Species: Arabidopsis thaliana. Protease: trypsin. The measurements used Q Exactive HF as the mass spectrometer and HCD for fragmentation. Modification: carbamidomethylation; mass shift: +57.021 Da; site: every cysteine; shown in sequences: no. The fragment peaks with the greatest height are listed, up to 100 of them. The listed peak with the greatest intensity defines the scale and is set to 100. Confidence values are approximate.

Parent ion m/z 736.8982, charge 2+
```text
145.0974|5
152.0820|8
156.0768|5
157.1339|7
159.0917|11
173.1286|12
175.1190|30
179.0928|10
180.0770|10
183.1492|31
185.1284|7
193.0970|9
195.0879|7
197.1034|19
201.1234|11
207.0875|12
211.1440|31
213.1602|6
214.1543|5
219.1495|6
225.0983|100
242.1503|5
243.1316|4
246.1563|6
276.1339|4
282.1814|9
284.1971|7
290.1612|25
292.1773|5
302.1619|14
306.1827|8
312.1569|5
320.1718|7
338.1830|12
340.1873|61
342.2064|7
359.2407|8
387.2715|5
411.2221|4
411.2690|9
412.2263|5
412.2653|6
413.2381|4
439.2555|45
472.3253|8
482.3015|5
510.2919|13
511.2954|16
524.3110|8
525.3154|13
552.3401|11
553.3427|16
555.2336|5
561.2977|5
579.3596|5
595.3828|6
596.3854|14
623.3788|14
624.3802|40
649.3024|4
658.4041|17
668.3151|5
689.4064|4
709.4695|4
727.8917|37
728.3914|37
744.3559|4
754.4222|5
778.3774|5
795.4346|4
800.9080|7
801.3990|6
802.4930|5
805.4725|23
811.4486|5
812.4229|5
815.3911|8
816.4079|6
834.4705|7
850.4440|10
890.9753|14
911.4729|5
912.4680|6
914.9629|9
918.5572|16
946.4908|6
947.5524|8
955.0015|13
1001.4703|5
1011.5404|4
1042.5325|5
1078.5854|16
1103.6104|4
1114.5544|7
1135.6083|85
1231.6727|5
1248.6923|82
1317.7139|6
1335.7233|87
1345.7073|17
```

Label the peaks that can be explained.
157.1339 -> internal LA-CO; 159.0917 -> imm W; 173.1286 -> internal SI-CO; 175.1190 -> y1; 185.1284 -> internal LA; 197.1034 -> a2; 201.1234 -> internal SI; 207.0875 -> b2-H2O; 225.0983 -> b2; 246.1563 -> y2; 320.1718 -> b3-H2O; 338.1830 -> b3; 359.2407 -> y3; 472.3253 -> y4; 555.2336 -> b5; 658.4041 -> y5; 668.3151 -> b6; 727.8917 -> p-H2O++; 728.3914 -> p-H2O++ isotope; 805.4725 -> y6; 815.3911 -> b7; 918.5572 -> y7; 1001.4703 -> b8; 1078.5854 -> y8; 1114.5544 -> b9; 1135.6083 -> y9; 1231.6727 -> y10-NH3; 1248.6923 -> y10; 1317.7139 -> y11-H2O; 1335.7233 -> y11

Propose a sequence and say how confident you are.
- HSIGCLFWLLAR - 99%

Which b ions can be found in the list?
b2, b3, b5, b6, b7, b8 and b9.